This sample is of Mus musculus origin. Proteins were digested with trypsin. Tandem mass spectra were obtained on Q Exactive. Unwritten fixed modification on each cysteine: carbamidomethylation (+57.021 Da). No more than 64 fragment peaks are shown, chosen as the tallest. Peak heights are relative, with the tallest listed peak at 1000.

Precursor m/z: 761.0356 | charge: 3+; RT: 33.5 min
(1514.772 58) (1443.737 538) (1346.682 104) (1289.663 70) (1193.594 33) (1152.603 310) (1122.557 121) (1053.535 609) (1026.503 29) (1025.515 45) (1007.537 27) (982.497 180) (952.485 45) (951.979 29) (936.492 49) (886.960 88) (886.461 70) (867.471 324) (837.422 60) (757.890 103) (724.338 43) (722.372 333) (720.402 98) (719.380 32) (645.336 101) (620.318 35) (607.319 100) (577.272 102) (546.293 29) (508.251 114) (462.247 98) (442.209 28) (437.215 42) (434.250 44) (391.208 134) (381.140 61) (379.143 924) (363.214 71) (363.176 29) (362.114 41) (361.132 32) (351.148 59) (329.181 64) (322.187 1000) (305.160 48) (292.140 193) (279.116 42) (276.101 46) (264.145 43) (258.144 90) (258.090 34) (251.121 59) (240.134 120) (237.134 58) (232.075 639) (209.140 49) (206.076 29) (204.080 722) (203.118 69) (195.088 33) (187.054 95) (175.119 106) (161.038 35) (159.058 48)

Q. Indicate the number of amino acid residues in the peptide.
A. 21 residues long.

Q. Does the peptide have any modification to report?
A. Negative.

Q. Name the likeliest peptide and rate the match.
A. CAFMGSLAPGHVADFLVADFR
Conf.: almost certain, 99%
Competing matches: n/a

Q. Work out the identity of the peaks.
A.
y1 175.119
internal GH 195.088
a2 204.080
internal HV-CO 209.140
b2 232.075
internal HV 237.134
internal GSL-H2O 240.134
internal FM-CO 251.121
internal MGS-H2O 258.090
internal GSL 258.144
internal MGS 276.101
internal FM 279.116
internal PGH 292.140
y2-NH3 305.160
y2 322.187
internal GSLA 329.181
a3 351.148
b3-H2O 361.132
internal APGH 363.176
b3 379.143
internal PGHV 391.208
y3 437.215
internal PGHVA 462.247
y4 508.251
internal PGHVAD 577.272
y5 607.319
y11^2 645.336
y6 720.402
y13^2 722.372
y14^2 757.890
y7 867.471
y17^2 886.461
y17^2 13C 886.960
y18^2 951.979
y18^2 13C 952.485
y8 982.497
y19^2 1025.515
y9 1053.535
y10 1152.603
y11 1289.663
y12 1346.682
y13 1443.737
y14 1514.772

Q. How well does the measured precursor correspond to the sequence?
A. Error in ppm: +1.3 (calculated m/z 761.0346).

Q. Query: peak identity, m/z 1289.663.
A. The peak at m/z 1289.663 belongs to y11, i.e. the last 11 residues (HVADFLVADFR), charge 1+.